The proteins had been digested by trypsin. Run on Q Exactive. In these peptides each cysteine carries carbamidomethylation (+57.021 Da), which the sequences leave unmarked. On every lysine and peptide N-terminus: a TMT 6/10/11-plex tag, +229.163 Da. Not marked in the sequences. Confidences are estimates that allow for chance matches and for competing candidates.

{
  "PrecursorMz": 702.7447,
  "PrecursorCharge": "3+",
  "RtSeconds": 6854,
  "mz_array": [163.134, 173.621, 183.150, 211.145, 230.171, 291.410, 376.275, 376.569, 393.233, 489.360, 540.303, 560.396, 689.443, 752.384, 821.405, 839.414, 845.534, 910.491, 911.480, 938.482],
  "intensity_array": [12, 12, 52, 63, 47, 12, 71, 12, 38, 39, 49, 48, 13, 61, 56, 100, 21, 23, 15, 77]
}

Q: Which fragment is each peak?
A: 376.275: y1; 489.360: y2; 560.396: y3; 689.443: y4; 845.534: y6; 393.233: b1; 540.303: b2; 752.384: b4; 839.414: b5; 938.482: b6; 821.405: b5-H2O; 910.491: a6; 183.150: int(PL-CO); 211.145: int(PL); 230.171: tag ion

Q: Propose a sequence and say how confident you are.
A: YFPDSVPLIGVEALK
Posterior probability: 99%

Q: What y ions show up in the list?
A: y1, y2, y3, y4 and y6.

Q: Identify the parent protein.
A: Kynurenine 3-monooxygenase (kmo, Q1RLY6), residues 268 to 282.